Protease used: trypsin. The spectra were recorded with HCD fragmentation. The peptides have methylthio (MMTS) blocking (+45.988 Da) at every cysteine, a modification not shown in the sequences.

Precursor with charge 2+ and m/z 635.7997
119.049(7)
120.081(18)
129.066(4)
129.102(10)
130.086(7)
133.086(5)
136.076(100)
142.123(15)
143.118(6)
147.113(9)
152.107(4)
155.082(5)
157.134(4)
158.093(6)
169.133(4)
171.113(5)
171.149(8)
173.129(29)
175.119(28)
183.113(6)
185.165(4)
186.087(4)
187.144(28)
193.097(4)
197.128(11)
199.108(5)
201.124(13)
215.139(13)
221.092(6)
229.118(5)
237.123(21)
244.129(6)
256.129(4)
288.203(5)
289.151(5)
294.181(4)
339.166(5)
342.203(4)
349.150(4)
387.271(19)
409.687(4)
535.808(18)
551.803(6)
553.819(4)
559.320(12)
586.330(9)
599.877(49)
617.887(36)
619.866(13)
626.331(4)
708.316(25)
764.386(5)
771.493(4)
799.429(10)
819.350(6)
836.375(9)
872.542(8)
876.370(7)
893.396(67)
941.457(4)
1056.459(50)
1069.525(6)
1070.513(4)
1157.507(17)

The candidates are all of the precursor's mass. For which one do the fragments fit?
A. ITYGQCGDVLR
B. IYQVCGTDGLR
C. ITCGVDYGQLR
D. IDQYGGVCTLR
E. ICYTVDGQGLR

A.

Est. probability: 99%
Peak labels: imm. Y (136.076) | y8 (893.396) | y9 (1056.459) | y1 (175.119) | a2 (187.144) | y6 (708.316) | y3 (387.271) | y10 (1157.507) | b2 (215.139) | y5 (559.320) | b2-H2O (197.128) | y7 (836.375) | y8-NH3 (876.370) | y7-NH3 (819.350) | internal YG (221.092) | y1-NH3 (158.093) | y2 (288.203) | internal YG-CO (193.097) | internal YGQ (349.150) | internal GQ (186.087) | y7-H2O++ (409.687)